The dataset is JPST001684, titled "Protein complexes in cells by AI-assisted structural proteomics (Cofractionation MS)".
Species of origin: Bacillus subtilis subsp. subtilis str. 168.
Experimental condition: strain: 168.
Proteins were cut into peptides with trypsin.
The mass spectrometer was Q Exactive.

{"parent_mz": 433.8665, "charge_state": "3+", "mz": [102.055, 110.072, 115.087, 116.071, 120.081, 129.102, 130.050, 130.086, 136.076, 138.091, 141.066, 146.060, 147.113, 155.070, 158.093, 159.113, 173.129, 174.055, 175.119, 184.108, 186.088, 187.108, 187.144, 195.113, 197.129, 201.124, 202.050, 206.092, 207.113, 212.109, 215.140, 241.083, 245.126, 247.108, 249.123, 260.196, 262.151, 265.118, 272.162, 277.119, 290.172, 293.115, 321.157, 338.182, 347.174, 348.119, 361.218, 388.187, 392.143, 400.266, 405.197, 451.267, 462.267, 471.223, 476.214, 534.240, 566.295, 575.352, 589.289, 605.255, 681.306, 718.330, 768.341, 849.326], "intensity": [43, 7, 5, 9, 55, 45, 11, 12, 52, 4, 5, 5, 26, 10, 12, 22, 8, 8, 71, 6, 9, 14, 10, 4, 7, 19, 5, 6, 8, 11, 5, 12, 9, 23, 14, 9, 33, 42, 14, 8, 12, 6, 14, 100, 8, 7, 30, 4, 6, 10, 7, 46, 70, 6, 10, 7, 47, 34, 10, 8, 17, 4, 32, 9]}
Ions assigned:
m/z 175.119: y1+ +R
m/z 338.182: y2+ +Y
m/z 451.267: y3+ +I
m/z 566.295: y4+ +D
m/z 347.174: b2+ +KW[+31.9898]
m/z 476.214: b3+ +E
m/z 605.255: b4+ +E
m/z 849.326: b6+ +ED
m/z 158.093: y1-NH3+
m/z 321.157: y2-NH3+
m/z 102.055: immonium E
m/z 136.076: immonium Y
Leading candidate: KW[+31.9898]EEEDIYR
Match probability: 90%
PTMs: dioxidation on W2 | Calculated mass: 1298.5779 Da | Precursor mass error: -0.2 ppm | Backbone bonds with an ion: 7 of 8 | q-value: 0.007 | Protein's organism: Bacillus subtilis | Observed mass: 1298.578 Da | Order not shown by the fragments: K1-W2